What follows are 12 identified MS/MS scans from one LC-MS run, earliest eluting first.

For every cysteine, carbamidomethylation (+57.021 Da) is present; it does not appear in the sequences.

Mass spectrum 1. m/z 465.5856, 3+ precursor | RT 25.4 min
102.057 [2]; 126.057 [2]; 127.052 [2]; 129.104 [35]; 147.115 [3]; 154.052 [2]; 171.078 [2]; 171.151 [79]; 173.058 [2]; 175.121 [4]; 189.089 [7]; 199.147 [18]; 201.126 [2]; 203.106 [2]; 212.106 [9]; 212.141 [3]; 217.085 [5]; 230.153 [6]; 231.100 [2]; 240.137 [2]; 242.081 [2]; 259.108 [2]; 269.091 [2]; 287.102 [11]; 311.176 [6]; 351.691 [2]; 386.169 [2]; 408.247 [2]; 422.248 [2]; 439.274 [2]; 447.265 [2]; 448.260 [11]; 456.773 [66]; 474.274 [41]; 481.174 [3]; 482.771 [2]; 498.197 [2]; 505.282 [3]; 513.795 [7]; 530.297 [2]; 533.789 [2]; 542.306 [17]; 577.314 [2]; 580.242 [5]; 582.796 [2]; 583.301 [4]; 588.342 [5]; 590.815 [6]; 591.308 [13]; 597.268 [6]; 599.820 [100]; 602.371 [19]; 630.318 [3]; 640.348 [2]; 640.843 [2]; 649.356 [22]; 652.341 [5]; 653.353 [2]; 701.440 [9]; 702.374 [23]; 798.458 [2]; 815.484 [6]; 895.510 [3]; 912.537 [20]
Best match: TKVDDAITEM[Oxidation]KK
Est. probability: 90%
Other candidates: n/a
Calculated monoisotopic mass: 1393.7123 Da; Explained intensity: 11%; Backbone bonds with an ion: 5 of 11; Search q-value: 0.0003; Organism: Carnobacterium maltaromaticum
Annotated peaks:
| m/z | ion |
|---|---|
| 129.104 | y1-H2O |
| 230.153 | b2 |
| 652.341 | y5 |
| 588.342 | y5-CH4SO |
| 583.301 | y10²⁺ |
| 630.318 | b6 |
| 212.141 | b2-H2O |
| 147.115 | y1 |
| 422.248 | y3 |
| 102.057 | E immonium |

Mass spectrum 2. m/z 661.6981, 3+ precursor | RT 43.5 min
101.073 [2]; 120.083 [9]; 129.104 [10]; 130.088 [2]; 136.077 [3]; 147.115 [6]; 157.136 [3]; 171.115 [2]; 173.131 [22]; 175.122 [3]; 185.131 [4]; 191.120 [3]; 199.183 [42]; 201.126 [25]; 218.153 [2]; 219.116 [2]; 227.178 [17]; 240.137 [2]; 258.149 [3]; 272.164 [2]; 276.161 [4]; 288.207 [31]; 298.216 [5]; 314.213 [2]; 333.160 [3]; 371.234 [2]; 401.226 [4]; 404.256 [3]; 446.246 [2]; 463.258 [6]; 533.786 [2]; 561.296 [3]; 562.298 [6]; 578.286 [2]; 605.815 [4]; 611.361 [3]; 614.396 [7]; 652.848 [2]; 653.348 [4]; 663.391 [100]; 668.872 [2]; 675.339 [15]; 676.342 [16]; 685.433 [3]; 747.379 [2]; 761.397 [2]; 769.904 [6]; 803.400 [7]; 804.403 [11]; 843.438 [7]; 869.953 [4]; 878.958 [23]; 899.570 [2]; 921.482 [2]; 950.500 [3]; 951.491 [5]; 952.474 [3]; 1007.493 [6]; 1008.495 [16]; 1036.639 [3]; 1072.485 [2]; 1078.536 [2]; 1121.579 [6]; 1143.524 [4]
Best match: LIAFSDDGQHTLAPIKEK
Est. probability: 99%
Other candidates: n/a
Calculated monoisotopic mass: 1982.0473 Da; Explained intensity: 35%; Backbone bonds with an ion: 11 of 17; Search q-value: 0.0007; Organism: Carnobacterium maltaromaticum
Annotated peaks:
| m/z | ion |
|---|---|
| 199.183 | a2 |
| 878.958 | y16²⁺ |
| 227.178 | b2 |
| 676.342 | b13-H2O²⁺ |
| 129.104 | y1-H2O |
| 120.083 | F immonium |
| 843.438 | y15²⁺ |
| 614.396 | y5 |
| 769.904 | y14²⁺ |
| 147.115 | y1 |
| 298.216 | b3 |
| 869.953 | y16-H2O²⁺ |
| 276.161 | y2 |
| 404.256 | y3 |
| 611.361 | y11²⁺ |
| 685.433 | y6 |
| 258.149 | y2-H2O |
| 668.872 | y12²⁺ |
| 899.570 | y8 |
| 371.234 | internal IKE |
| 101.073 | Q immonium |
| 761.397 | y14-NH3²⁺ |
| 130.088 | y1-NH3 |

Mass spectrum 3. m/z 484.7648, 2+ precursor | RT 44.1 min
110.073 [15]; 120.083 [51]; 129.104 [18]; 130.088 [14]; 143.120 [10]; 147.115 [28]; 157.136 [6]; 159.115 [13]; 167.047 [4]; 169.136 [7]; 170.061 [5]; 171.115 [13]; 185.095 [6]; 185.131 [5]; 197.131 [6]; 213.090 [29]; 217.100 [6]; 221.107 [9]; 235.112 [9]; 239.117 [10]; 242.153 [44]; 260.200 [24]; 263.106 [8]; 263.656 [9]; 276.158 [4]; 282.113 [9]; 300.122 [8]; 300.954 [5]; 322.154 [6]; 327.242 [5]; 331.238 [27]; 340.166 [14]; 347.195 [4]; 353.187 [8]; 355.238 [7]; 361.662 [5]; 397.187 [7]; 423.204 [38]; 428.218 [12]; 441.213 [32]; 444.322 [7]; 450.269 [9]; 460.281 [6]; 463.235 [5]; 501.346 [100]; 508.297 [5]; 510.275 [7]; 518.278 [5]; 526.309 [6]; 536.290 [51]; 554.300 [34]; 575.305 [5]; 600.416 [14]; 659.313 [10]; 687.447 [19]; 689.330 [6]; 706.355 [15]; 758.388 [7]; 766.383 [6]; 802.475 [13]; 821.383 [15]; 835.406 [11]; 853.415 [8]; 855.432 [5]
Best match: LPVSYFDK
Est. probability: 90%
Other candidates: n/a
Calculated monoisotopic mass: 967.5015 Da; Explained intensity: 13%; Backbone bonds with an ion: 3 of 7; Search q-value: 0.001
Annotated peaks:
| m/z | ion |
|---|---|
| 120.083 | F immonium |
| 147.115 | y1 |
| 130.088 | y1-NH3 |
| 428.218 | y7²⁺ |
| 659.313 | y5 |
| 855.432 | y7 |

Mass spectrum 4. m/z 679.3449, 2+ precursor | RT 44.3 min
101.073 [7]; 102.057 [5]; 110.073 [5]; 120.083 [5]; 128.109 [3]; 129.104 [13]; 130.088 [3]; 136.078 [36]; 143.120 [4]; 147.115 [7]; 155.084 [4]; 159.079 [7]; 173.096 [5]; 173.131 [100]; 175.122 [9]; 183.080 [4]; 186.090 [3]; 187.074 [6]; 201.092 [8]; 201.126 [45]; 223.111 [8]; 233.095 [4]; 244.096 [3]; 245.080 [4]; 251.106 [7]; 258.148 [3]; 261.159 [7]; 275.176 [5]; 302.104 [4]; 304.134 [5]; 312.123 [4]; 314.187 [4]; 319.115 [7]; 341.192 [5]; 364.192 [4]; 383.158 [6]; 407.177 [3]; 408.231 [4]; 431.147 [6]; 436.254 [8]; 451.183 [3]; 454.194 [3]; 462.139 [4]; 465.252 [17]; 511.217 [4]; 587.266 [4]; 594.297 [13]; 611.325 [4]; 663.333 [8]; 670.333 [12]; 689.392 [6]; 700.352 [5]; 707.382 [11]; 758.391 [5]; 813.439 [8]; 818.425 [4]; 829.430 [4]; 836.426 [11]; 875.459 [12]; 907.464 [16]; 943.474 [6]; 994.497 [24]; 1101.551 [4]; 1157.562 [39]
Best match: TVYSAEIEGFNK
Est. probability: 99%
Other candidates: n/a
Calculated monoisotopic mass: 1356.6561 Da; Explained intensity: 67%; Backbone bonds with an ion: 10 of 11; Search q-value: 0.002; Organism: Carnobacterium maltaromaticum
Annotated peaks:
| m/z | ion |
|---|---|
| 173.131 | a2 |
| 201.126 | b2 |
| 1157.562 | y10 |
| 136.078 | Y immonium |
| 994.497 | y9 |
| 465.252 | y4 |
| 907.464 | y8 |
| 594.297 | y5 |
| 129.104 | y1-H2O |
| 670.333 | parent-H2O²⁺ |
| 836.426 | y7 |
| 707.382 | y6 |
| 223.111 | internal YS-CO |
| 251.106 | internal YS |
| 159.079 | internal SA |
| 147.115 | y1 |
| 261.159 | y2 |
| 187.074 | internal EG |
| 120.083 | F immonium |
| 102.057 | E immonium |
| 364.192 | b3 |
| 233.095 | internal YS-H2O |
| 408.231 | y3 |
| 130.088 | y1-NH3 |

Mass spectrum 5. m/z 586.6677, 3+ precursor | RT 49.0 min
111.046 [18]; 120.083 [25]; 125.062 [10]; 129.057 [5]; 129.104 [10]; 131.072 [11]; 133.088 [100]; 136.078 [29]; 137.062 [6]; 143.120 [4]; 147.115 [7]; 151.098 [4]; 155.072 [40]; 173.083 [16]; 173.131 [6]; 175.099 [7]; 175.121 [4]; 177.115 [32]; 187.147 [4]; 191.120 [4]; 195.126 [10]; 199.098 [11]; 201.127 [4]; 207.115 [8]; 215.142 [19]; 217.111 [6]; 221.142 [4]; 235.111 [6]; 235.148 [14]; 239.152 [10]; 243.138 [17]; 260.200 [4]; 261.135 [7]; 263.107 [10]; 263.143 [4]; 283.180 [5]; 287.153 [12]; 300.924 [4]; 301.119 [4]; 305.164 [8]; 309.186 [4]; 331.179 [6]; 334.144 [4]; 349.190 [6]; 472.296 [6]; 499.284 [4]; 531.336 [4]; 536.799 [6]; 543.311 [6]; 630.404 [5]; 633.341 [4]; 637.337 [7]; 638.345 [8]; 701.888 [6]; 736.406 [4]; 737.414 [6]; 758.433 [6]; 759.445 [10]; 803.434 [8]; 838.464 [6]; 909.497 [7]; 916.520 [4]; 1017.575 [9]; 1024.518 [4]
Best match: LEIGQSITIGDLKENK
Est. probability: 90%
Other candidates: n/a
Calculated monoisotopic mass: 1756.9571 Da; Explained intensity: 13%; Backbone bonds with an ion: 6 of 15; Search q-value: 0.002; Organism: Carnobacterium maltaromaticum
Annotated peaks:
| m/z | ion |
|---|---|
| 215.142 | a2 |
| 243.138 | b2 |
| 129.104 | y1-H2O |
| 1017.575 | y9 |
| 803.434 | y7 |
| 147.115 | y1 |
| 701.888 | y13²⁺ |
| 758.433 | y14²⁺ |
| 916.520 | y8 |

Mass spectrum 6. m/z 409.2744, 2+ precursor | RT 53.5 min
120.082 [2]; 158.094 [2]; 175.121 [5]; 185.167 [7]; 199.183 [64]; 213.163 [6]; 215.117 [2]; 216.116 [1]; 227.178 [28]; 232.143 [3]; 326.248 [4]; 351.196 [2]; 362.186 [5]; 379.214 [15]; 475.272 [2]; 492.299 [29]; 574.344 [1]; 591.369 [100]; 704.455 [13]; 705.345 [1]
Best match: IIVLFGR
Est. probability: 99%
Other candidates: n/a
Calculated monoisotopic mass: 816.5222 Da; Explained intensity: 99%; Backbone bonds with an ion: 6 of 6; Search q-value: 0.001; Organism: Carnobacterium maltaromaticum
Annotated peaks:
| m/z | ion |
|---|---|
| 591.369 | y5 |
| 199.183 | a2 |
| 492.299 | y4 |
| 227.178 | b2 |
| 379.214 | y3 |
| 704.455 | y6 |
| 185.167 | internal IV-CO |
| 213.163 | internal IV |
| 362.186 | y3-NH3 |
| 175.121 | y1 |
| 326.248 | b3 |
| 232.143 | y2 |
| 120.082 | F immonium |
| 215.117 | y2-NH3 |
| 158.094 | y1-NH3 |
| 475.272 | y4-NH3 |
| 574.344 | y5-NH3 |

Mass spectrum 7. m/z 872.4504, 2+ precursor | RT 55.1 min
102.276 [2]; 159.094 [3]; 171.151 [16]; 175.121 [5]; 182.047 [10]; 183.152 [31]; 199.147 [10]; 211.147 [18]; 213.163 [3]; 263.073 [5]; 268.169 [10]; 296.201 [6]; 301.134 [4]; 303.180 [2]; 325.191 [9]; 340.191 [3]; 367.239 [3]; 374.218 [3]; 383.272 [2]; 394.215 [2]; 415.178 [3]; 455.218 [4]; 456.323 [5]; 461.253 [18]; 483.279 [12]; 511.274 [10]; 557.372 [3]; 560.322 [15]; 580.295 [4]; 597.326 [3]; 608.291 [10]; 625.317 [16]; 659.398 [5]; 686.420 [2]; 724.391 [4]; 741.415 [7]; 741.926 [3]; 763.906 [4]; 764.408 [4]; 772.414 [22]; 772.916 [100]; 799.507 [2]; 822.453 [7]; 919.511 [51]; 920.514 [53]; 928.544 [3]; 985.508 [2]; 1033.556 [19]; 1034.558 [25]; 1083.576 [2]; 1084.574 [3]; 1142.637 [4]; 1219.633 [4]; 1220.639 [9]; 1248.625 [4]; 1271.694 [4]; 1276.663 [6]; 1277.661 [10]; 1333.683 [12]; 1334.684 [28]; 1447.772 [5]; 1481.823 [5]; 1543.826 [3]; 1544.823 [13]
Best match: DM[Oxidation]PLEDVEIETPLVK
Est. probability: 90%
Other candidates: n/a
Calculated monoisotopic mass: 1742.8648 Da; Explained intensity: 6%; Backbone bonds with an ion: 8 of 14; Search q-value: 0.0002
Annotated peaks:
| m/z | ion |
|---|---|
| 741.415 | y13²⁺ |
| 263.073 | b2 |
| 456.323 | y4 |
| 1481.823 | y13 |
| 1271.694 | y11 |
| 1142.637 | y10 |
| 928.544 | y8 |
| 557.372 | y5 |
| 686.420 | y6 |
| 799.507 | y7 |
Probable co-eluting peptide: VVPLGGWNPYVVSAQR [z=2] - y1 175.121, b2 199.147, b3 296.201, y2 303.180, y3 374.218, y4 461.253, y5 560.322, y7 822.453, y8 919.511, b9 920.514, y9 1033.556, b10 1083.576, y10 1219.633, y11 1276.663, y12 1333.683, y14 1543.826

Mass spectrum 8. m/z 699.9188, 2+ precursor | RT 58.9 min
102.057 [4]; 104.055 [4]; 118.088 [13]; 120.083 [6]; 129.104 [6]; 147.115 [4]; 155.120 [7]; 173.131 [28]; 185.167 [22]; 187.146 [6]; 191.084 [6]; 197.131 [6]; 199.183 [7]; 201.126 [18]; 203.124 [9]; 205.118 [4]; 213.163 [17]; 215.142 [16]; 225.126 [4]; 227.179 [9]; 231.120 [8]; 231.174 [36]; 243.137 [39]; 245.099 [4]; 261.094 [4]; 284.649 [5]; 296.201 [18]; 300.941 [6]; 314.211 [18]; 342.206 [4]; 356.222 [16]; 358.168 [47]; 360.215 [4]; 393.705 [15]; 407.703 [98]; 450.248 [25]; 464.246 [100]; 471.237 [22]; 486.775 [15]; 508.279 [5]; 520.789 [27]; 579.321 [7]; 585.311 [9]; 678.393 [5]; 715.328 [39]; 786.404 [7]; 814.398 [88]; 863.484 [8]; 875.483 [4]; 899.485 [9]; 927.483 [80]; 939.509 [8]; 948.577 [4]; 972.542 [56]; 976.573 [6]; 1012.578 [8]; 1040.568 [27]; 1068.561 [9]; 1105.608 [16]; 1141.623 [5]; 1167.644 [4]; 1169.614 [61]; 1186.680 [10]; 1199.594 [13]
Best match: LVTLPTLNQMIR
Est. probability: 90%
Other candidates: n/a
Calculated monoisotopic mass: 1397.8065 Da; Explained intensity: 14%; Backbone bonds with an ion: 4 of 11; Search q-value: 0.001; Organism: Carnobacterium maltaromaticum
Annotated peaks:
| m/z | ion |
|---|---|
| 972.542 | y8 |
| 185.167 | a2 |
| 296.201 | b3-H2O |
| 314.211 | b3 |
| 213.163 | b2 |
| 486.775 | y8²⁺ |
| 1186.680 | y10 |
| 104.055 | M immonium |
| 875.483 | y7 |
Probable co-eluting peptide: RGDAAPM[Oxidation]VIIELV [z=2] - y1 118.088, y2 231.174, y3 360.215, b5 471.237, b7 715.328, b8 814.398, b9 927.483, b10 1040.568, b11 1169.614

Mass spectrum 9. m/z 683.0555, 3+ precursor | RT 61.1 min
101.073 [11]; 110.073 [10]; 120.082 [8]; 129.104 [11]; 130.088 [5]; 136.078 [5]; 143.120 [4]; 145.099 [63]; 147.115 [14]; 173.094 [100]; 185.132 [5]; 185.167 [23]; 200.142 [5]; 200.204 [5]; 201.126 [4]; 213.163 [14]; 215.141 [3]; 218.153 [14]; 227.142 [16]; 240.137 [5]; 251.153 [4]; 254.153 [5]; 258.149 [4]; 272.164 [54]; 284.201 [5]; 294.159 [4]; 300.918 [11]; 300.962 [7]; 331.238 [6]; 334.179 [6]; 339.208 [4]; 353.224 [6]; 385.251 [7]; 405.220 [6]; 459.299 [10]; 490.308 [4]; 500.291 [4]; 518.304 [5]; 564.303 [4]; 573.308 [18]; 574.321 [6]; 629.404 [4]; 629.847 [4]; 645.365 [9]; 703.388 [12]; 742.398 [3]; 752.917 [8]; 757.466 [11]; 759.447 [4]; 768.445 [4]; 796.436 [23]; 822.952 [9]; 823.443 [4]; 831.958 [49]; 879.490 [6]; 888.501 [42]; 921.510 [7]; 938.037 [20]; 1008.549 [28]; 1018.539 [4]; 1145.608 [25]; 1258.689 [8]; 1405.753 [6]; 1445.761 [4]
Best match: TAVLASVFLHSYIADQLAK
Est. probability: 99%
Other candidates: n/a
Calculated monoisotopic mass: 2046.1150 Da; Explained intensity: 87%; Backbone bonds with an ion: 16 of 18; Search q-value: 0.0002; Organism: Carnobacterium maltaromaticum
Annotated peaks:
| m/z | ion |
|---|---|
| 173.094 | b2 |
| 145.099 | a2 |
| 272.164 | b3 |
| 831.958 | y15²⁺ |
| 888.501 | y16²⁺ |
| 1008.549 | y9 |
| 1145.608 | y10 |
| 796.436 | y14²⁺ |
| 185.167 | internal VL-CO |
| 938.037 | y17²⁺ |
| 573.308 | y10²⁺ |
| 213.163 | internal VL |
| 218.153 | y2 |
| 147.115 | y1 |
| 703.388 | y12²⁺ |
| 129.104 | y1-H2O |
| 101.073 | Q immonium |
| 110.073 | H immonium |
| 459.299 | y4 |
| 822.952 | y15-H2O²⁺ |
| 645.365 | y6 |
| 1258.689 | y11 |
| 752.917 | y13²⁺ |
| 120.082 | F immonium |
| 921.510 | y8 |
| 385.251 | b4 |
| 574.321 | y5 |
| 334.179 | internal SVF |
| 879.490 | y16-H2O²⁺ |
| 405.220 | internal ASVF |
| 331.238 | y3 |
| 1405.753 | y12 |
| 185.132 | internal LA |
| 254.153 | b3-H2O |
| 130.088 | y1-NH3 |
| 284.201 | internal AVL |
| 136.078 | Y immonium |
| 240.137 | internal ASV-H2O |
| 200.142 | y2-H2O |
| 823.443 | y15-NH3²⁺ |
| 629.847 | y11²⁺ |
| 251.153 | internal LH |
| 564.303 | y10-H2O²⁺ |
| 201.126 | y2-NH3 |
| 258.149 | internal ASV |

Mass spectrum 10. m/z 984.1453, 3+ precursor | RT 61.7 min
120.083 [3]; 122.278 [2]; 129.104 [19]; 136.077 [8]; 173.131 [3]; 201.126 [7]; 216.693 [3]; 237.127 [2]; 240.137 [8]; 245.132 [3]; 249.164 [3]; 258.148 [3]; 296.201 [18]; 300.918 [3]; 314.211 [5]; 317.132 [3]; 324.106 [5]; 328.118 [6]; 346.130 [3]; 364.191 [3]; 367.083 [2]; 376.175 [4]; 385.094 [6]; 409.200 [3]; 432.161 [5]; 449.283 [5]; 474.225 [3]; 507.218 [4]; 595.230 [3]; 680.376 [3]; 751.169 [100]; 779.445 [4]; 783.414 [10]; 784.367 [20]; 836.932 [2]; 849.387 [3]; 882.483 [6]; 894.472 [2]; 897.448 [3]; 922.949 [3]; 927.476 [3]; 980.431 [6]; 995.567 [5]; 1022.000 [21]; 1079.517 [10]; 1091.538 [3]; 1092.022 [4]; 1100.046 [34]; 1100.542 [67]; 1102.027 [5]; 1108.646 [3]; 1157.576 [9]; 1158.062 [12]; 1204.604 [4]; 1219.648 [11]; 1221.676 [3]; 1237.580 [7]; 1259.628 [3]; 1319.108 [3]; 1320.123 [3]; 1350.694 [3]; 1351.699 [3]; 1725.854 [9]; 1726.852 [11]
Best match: ISLYCGVDPTGDSMHIGHLIPFMMMK
Est. probability: 90%
Other candidates: n/a
Calculated monoisotopic mass: 2949.3720 Da; Explained intensity: 31%; Backbone bonds with an ion: 12 of 25; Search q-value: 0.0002
Annotated peaks:
| m/z | ion |
|---|---|
| 1022.000 | y18²⁺ |
| 784.367 | y6 |
| 129.104 | y1-H2O |
| 296.201 | b3-H2O |
| 1079.517 | y19²⁺ |
| 1157.576 | y21²⁺ |
| 136.077 | Y immonium |
| 201.126 | b2 |
| 1237.580 | y22²⁺ |
| 314.211 | b3 |
| 432.161 | internal CGVD |
| 1204.604 | y10 |
| 507.218 | internal PFMM |
| 376.175 | internal PFM |
| 317.132 | internal CGV |
| 120.083 | F immonium |
| 897.448 | y7 |
| 1319.108 | y23²⁺ |
| 173.131 | a2 |
| 409.200 | y3 |
| 922.949 | y16²⁺ |
| 364.191 | internal SLY |
| 836.932 | y14²⁺ |

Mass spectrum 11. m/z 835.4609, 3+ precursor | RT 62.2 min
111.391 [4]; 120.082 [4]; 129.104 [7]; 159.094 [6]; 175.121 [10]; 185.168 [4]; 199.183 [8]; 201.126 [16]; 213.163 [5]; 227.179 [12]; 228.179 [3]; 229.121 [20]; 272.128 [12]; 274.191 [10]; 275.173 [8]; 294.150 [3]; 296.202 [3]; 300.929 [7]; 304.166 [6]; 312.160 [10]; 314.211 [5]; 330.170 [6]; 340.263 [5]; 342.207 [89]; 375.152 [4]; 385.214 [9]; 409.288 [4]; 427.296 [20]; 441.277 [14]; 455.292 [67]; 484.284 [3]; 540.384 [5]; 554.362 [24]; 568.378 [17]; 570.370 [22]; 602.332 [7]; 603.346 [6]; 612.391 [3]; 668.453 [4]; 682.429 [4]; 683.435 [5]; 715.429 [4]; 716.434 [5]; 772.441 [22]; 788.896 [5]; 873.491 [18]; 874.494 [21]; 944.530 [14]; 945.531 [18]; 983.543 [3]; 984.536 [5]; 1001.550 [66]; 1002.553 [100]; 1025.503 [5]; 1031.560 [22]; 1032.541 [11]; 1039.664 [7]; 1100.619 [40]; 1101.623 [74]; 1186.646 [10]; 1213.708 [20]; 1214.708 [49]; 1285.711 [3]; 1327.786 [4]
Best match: EVTLPNFYDEEKPLLITLDVR
Est. probability: 90%
Other candidates: n/a
Calculated monoisotopic mass: 2503.3210 Da; Explained intensity: 11%; Backbone bonds with an ion: 7 of 20; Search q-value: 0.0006; Organism: Carnobacterium maltaromaticum
Annotated peaks:
| m/z | ion |
|---|---|
| 1031.560 | y17²⁺ |
| 229.121 | b2 |
| 201.126 | a2 |
| 312.160 | b3-H2O |
| 274.191 | y2 |
| 175.121 | y1 |
| 1039.664 | y9 |
| 330.170 | b3 |
| 716.434 | y6 |
| 120.082 | F immonium |
Probable co-eluting peptide: IDLIIVGATGLNAIER [z=2] - y2 304.166, b3 342.207, b4 455.292, b5 568.378, y5 602.332, y7 772.441, y8 873.491, y9 944.530, y10 1001.550, y11 1100.619, y12 1213.708

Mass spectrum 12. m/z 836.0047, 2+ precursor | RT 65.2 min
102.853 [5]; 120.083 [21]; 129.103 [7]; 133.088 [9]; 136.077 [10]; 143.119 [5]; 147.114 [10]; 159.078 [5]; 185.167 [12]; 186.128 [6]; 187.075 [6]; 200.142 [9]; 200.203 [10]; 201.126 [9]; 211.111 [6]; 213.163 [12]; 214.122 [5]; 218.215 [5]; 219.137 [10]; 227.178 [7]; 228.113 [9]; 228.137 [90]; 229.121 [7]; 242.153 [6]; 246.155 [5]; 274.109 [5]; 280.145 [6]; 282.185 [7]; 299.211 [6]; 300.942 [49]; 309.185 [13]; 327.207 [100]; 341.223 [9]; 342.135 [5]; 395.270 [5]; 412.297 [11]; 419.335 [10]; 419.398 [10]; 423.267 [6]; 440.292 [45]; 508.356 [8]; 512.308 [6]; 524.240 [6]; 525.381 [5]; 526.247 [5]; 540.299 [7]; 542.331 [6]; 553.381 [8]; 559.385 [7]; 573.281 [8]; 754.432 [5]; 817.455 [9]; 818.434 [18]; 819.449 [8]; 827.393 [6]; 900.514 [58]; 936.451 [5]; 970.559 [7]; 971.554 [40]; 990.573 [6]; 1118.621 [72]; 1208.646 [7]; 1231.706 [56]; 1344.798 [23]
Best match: LNVILFAPEDLSLVK
Est. probability: 99%
Other candidates: n/a
Calculated monoisotopic mass: 1669.9655 Da; Explained intensity: 67%; Backbone bonds with an ion: 8 of 14; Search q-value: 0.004
Annotated peaks:
| m/z | ion |
|---|---|
| 327.207 | b3 |
| 228.137 | b2 |
| 1118.621 | y10 |
| 900.514 | y8 |
| 1231.706 | y11 |
| 440.292 | b4 |
| 971.554 | y9 |
| 1344.798 | y12 |
| 120.083 | F immonium |
| 213.163 | internal VI |
| 185.167 | internal VI-CO |
| 412.297 | a4 |
| 147.114 | y1 |
| 200.142 | a2 |
| 201.126 | internal LS |
| 553.381 | b5 |
| 129.103 | y1-H2O |
| 227.178 | internal IL |
| 229.121 | internal DL |
| 559.385 | y5 |
| 211.111 | b2-NH3 |
| 299.211 | a3 |
| 186.128 | internal NV-CO |
| 423.267 | b4-NH3 |
| 342.135 | internal PED |
| 214.122 | internal NV |
| 525.381 | a5 |

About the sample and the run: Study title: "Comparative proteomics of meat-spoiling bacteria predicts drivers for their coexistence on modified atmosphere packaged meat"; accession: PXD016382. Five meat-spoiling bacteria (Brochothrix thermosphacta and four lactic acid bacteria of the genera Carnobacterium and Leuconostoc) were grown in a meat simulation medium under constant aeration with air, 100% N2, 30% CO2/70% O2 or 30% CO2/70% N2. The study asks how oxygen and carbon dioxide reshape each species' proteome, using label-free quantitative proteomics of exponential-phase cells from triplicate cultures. The sample: material: bacterial cells; medium: meat simulation medium; time: exponential growth phase. Enzymatic digestion was performed using trypsin. Instrument: Q Exactive HF-X, HCD.